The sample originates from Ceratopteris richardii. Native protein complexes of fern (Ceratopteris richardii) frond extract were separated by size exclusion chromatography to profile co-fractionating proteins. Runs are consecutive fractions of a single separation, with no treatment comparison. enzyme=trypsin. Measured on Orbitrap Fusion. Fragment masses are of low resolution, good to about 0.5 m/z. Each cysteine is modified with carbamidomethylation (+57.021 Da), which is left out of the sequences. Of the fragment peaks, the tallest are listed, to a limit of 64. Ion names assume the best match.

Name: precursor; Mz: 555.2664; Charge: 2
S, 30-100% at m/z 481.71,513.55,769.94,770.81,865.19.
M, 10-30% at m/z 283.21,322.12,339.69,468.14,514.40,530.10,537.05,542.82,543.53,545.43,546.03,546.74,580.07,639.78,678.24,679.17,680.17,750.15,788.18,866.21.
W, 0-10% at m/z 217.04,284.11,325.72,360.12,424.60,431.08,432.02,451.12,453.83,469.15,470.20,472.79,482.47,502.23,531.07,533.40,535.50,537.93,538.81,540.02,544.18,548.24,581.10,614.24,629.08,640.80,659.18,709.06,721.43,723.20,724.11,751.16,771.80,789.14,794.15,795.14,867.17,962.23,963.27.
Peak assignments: 322.12 [y2 +FR]; 451.12 [y3 +E]; 580.07 [y4 +E]; 679.17 [y5 +V]; 750.15 [y6 +A]; 865.19 [y7 +D]; 962.23 [y8 +P]; 481.71 [y8^2+]; 360.12 [b3 +FPD]; 431.08 [b4 +A]; 530.10 [b5 +V]; 659.18 [b6 +E]; 788.18 [b7 +E]; 217.04 [a2]; 546.03 [precursor-H2O^2+]; 531.07 [b5 13C]; 581.10 [y4 13C]; 680.17 [y5 13C]; 751.16 [y6 13C]; 789.14 [b7 13C]; 866.21 [y7 13C]
Best hit: FPDAVEEFR
Estimated probability: 0.99
Monoisotopic mass: 1108.5189 Da
Precursor mass error: -0.6 ppm
Share of listed intensity explained: 40%
Bonds covered: 7 of 8
From protein: NAD(P)H dehydrogenase (quinone) (KP509_33G026700, A0A8T2QNL8)
Residues: 105-113
Order not fixed by the main ion series: F8-R9